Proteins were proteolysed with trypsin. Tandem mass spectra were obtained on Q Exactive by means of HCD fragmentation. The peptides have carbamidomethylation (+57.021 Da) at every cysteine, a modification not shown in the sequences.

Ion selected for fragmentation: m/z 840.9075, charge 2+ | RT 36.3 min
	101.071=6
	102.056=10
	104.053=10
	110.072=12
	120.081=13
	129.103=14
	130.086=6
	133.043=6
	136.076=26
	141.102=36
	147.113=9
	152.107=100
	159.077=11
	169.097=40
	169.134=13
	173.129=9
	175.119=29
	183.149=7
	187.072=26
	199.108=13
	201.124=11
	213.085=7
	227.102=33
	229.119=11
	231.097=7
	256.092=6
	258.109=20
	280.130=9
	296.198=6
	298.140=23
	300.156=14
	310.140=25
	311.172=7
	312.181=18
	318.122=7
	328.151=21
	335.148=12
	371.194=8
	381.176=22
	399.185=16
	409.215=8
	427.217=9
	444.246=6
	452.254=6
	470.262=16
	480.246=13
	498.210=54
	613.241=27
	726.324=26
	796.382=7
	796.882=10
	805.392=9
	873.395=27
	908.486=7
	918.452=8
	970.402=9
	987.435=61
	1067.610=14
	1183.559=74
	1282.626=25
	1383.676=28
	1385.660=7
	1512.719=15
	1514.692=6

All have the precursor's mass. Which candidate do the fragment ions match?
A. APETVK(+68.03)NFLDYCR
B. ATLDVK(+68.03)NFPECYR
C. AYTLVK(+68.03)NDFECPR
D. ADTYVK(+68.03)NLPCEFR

A, sequence APETVK(+68.03)NFLDYCR. Matched fragment ions of the b and y series: 15 for A, 3 for B, 2 for C and 3 for D.

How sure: confident
Peak identities: y1 +R = 175.119, y2 +C = 335.148, y3 +Y = 498.210, y4 +D = 613.241, y5 +L = 726.324, y6 +F = 873.395, y7 +N = 987.435, y8 +K(+68.03) = 1183.559, y9 +V = 1282.626, y10 +T = 1383.676, y11 +E = 1512.719, y12^2 +P = 805.392, b2 +AP = 169.097, b3 +E = 298.140, b4 +T = 399.185, y2-17 = 318.122, y7-17 = 970.402, y12-18^2 = 796.382, y12-17^2 = 796.882, b3-18 = 280.130, b4-18 = 381.176, b5-18 = 480.246, a2 = 141.102, a4 = 371.194, int. TV-28 = 173.129, int. PE-28 = 199.108, int. TV = 201.124, int. ET-18 = 213.085, int. PE = 227.102, int. LD = 229.119, int. ET = 231.097, int. VK(+68.03) = 296.198, int. PET-18 = 310.140, int. K(+68.03)N = 311.172, int. PET = 328.151, int. PETV = 427.217, imm. E = 102.056, imm. F = 120.081, imm. C(cam) = 133.043, imm. Y = 136.076